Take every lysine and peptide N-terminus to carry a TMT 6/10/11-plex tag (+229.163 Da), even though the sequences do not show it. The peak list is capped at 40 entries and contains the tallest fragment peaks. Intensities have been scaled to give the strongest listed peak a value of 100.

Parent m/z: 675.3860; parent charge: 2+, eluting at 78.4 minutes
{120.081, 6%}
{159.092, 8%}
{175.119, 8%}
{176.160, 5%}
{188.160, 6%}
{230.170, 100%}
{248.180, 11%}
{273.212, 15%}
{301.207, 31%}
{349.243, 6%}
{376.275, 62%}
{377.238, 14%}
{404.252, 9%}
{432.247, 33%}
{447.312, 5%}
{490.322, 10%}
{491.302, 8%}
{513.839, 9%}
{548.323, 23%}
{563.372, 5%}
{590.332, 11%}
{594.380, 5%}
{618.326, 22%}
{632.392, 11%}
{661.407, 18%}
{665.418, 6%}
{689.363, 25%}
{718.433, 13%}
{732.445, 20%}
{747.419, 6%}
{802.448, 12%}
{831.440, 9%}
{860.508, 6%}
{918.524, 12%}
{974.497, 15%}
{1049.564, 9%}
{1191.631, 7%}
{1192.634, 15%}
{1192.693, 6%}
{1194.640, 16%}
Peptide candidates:
1. AMWALGDK, probability 0.99
PTMs: only the fixed ones
Formula: C56[13C]8H102N12[15N]2O15S
Calculated monoisotopic mass: 1348.7579 Da
Intensity explained: 70%
Neutral mass: 1348.757 Da
Order not shown by the fragments: none
Peak assignments:
- 376.275: y1
- 491.302: y2
- 548.323: y3
- 661.407: y4
- 732.445: y5
- 918.524: y6
- 1049.564: y7
- 301.207: b1
- 432.247: b2
- 618.326: b3
- 689.363: b4
- 802.448: b5
- 974.497: b7
- 273.212: a1
- 404.252: a2
- 590.332: a3
- 159.092: immonium W
- 230.170: cleaved tag

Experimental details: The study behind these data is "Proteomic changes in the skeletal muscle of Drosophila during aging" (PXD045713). In terms of species, the sample is from Drosophila melanogaster. Conditions of this sample: run type: fraction series; strain: w1118; material: thorax (skeletal muscle), male; mixed conditions: age 1 week and 8 weeks; fraction: 9. The peptides result from digestion with trypsin. Instrument: Orbitrap Fusion (fragmentation by HCD).